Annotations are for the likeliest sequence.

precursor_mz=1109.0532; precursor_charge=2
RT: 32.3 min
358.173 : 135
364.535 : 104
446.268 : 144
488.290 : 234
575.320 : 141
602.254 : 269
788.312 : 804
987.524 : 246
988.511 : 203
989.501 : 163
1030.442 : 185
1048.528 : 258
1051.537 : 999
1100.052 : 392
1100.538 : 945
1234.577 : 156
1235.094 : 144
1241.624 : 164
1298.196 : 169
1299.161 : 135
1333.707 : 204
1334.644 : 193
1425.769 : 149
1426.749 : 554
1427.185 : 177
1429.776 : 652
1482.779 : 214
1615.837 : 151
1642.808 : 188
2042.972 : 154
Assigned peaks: y4 at 446.268; y5 +E at 575.320; y13 at 1429.776; y15 +AD at 1615.837; y18²⁺ +RSD at 987.524; y20²⁺ +AG at 1051.537; b6 at 602.254; b8 +AD at 788.312; b10 +LE at 1030.442; b16 at 1642.808; b20 at 2042.972; precursor-H2O²⁺ at 1100.052; precursor-NH3²⁺ at 1100.538
Sequence: DAGRSDADLESLGLIEESALR
Reliability: probable
Modified residues: none
Backbone bonds with an ion: 8 of 20
From protein: histidine kinase (hsfB, Q1D1F8)

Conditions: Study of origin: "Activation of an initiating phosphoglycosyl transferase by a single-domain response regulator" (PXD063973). Species of origin: Myxococcus xanthus DK 1622. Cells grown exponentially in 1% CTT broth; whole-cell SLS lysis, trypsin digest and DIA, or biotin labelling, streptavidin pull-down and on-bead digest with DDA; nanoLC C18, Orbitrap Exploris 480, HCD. Recorded for this sample: strain: DK1622 background; material: cells. Peptides were generated by digestion with trypsin. MS instrument: Orbitrap Exploris 480 | fragmentation: HCD.